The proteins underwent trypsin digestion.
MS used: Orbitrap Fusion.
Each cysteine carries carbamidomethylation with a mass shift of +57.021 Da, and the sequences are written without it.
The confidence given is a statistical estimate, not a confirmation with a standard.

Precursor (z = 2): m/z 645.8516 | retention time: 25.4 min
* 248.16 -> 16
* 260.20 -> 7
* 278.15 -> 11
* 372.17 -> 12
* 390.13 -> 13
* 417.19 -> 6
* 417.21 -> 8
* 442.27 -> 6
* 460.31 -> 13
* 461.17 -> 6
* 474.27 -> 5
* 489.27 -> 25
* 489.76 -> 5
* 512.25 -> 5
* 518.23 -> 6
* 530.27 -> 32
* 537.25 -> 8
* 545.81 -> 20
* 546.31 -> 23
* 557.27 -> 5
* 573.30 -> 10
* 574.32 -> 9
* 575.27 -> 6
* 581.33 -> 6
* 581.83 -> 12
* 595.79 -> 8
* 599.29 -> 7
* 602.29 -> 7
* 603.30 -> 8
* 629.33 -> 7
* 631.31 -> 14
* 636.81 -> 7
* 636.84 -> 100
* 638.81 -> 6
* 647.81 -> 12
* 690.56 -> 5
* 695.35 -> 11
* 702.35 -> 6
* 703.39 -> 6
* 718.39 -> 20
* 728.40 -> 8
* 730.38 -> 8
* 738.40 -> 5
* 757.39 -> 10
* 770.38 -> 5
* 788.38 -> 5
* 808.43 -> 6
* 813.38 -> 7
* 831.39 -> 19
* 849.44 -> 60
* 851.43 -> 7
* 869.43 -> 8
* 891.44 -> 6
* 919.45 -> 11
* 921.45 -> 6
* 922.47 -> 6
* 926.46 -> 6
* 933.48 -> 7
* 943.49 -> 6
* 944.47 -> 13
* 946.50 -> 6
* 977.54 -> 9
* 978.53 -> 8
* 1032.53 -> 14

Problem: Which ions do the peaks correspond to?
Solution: y2 248.16, b5-H2O++ 278.15, int. MEE 390.13, b4 442.27, y4 460.31, y8++ 489.27, int. KMEE 518.23, y9++ 545.81, y9++ isotope 546.31, b5 573.30, y10++ 581.33, prec-H2O++ 636.84, b6 702.35, y6 718.39, b7-H2O 813.38, b7 831.39, y7 849.44, b8-H2O 926.46, b8 944.47, y8 977.54

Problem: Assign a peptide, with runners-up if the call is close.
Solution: EALKMEELVTK (prob. 0.99)